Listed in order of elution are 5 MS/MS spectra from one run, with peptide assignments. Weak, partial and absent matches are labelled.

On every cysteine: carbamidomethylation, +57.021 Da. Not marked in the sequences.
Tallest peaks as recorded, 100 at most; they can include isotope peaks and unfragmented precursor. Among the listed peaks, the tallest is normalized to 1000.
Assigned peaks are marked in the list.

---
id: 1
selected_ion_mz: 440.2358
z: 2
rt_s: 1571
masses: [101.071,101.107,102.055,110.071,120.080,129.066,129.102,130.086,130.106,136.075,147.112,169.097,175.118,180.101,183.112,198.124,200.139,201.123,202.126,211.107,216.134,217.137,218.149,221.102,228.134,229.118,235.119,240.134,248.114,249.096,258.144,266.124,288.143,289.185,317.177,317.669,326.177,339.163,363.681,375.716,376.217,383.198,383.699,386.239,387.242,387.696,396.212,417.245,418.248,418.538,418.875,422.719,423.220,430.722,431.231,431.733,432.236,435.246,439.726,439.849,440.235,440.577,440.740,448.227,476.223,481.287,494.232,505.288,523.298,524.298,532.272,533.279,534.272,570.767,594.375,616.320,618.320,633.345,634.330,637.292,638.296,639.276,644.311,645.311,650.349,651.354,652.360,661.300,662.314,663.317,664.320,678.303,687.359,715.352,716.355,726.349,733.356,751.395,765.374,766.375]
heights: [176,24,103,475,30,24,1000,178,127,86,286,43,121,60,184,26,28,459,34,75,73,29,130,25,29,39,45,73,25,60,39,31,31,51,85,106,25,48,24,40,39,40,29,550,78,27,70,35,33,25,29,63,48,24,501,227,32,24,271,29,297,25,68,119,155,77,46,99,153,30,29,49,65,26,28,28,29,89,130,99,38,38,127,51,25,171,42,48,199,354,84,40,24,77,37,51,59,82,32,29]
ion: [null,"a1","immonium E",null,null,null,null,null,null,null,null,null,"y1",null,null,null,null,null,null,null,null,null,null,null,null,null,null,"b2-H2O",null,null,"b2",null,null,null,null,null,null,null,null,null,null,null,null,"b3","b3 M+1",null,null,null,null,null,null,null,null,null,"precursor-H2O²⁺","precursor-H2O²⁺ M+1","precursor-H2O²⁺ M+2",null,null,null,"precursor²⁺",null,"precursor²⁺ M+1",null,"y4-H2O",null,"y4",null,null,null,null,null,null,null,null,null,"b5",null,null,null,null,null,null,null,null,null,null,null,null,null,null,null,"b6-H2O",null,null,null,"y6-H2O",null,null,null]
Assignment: KEKMTSR 0.35; else something else 0.65

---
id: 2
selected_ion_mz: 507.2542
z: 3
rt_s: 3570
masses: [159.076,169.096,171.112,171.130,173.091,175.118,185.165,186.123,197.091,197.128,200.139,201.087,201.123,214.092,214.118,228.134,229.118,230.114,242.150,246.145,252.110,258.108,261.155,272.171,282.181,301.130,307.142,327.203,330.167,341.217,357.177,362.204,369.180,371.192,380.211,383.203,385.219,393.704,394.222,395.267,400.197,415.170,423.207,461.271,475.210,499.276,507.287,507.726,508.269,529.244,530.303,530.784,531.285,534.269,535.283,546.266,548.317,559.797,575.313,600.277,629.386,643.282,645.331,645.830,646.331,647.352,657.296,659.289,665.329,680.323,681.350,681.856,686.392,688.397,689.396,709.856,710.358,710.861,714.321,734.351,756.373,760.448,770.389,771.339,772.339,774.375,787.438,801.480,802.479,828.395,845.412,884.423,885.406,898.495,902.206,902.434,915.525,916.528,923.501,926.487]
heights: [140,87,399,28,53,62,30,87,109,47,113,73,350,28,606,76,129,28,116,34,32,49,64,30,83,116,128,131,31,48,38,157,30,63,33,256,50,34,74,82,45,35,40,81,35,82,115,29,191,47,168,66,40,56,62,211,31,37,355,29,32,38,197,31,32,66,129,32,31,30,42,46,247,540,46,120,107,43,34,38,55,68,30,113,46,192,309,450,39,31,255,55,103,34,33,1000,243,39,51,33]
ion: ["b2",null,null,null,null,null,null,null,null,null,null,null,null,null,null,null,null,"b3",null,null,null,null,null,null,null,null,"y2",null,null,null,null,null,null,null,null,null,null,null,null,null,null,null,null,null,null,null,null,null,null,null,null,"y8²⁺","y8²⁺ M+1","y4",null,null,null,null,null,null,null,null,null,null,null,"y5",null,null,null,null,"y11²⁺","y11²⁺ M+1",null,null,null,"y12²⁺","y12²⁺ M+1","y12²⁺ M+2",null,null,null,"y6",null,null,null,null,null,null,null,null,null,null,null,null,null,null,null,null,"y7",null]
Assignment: TGATEHYLINICK 0.90
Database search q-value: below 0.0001
Likely interfering peptide: VNILNVTNK [z=2] - b2 at 214.118, y2 at 261.155, b3 at 327.203, y3 at 362.204, y4 at 461.271, y5 at 575.313, y6 at 688.397, y7 at 801.480, y8 at 915.525

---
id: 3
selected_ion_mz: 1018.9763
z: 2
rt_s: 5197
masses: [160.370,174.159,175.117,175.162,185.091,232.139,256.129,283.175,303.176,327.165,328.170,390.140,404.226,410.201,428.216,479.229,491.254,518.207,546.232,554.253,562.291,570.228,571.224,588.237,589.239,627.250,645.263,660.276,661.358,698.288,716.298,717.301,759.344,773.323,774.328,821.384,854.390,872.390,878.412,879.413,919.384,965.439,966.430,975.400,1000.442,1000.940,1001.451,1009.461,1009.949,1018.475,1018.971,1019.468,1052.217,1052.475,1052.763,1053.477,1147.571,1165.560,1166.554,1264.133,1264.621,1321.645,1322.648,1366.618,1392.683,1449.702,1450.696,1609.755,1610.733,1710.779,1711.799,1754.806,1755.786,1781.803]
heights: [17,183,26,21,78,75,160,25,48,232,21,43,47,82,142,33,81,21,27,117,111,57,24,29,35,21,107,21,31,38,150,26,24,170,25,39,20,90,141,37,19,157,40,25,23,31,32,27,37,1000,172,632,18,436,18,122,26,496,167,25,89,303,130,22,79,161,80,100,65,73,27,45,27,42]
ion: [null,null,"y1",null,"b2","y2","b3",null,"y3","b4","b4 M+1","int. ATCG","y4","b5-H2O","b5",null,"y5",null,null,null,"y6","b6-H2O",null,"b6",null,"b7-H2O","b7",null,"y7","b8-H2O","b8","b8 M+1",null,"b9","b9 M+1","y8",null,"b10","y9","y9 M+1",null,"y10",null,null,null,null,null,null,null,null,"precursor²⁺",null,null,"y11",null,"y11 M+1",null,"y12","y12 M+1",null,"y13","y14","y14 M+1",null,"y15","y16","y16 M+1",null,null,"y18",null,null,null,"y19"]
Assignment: (+42.01)-AAAATCGAGVLSSGCVASTAGR 0.99
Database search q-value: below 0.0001

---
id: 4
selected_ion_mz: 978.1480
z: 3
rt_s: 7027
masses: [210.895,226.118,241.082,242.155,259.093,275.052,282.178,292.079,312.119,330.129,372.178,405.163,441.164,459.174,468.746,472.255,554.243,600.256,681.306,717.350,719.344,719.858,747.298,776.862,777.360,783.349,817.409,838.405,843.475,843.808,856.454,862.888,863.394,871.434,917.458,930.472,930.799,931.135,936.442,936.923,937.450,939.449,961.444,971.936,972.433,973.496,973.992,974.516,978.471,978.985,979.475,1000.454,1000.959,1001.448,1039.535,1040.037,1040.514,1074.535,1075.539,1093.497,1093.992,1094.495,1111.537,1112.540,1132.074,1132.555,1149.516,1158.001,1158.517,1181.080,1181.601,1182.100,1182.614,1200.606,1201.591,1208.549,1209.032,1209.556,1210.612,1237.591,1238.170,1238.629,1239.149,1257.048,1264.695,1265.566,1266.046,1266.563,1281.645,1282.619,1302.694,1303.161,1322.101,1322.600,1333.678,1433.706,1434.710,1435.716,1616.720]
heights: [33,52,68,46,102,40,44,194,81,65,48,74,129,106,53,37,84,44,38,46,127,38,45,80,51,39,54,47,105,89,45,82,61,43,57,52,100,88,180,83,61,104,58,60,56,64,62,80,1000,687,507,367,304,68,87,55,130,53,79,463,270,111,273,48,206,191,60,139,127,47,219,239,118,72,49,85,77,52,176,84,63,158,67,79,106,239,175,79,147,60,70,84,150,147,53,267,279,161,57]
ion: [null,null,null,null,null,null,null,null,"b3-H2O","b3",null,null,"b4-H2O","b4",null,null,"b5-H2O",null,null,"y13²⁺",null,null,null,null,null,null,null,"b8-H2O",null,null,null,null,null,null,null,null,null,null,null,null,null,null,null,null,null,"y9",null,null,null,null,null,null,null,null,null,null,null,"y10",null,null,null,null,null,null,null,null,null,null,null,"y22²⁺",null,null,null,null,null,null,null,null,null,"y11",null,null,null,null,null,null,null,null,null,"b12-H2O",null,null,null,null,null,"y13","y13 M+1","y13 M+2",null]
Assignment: EAEEIVNAMIEAAKPVYTQDCPLAAAK 0.85; else something else 0.15
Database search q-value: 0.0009

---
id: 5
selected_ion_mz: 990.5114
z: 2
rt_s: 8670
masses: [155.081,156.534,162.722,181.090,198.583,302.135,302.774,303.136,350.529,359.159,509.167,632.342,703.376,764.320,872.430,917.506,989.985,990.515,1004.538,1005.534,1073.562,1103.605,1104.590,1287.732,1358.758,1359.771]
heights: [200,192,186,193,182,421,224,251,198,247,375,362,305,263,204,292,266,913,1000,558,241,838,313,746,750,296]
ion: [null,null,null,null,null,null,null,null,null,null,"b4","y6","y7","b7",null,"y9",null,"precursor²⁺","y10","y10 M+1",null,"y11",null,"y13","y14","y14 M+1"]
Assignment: FMDDIAALVSTIAGDVVSR 0.90
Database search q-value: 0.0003

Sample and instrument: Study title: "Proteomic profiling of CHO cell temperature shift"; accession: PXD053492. Sample species: Cricetulus griseus. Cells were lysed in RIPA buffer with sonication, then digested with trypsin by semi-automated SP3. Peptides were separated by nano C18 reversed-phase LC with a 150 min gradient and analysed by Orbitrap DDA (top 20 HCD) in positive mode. Sample conditions: strain: CHO-K1 (monoclonal antibody producing); material: cells; medium: SFM-II; treatment: temperature shift to 31 °C. Protease: trypsin. Instrument used: Orbitrap Eclipse. Fragmentation used: HCD.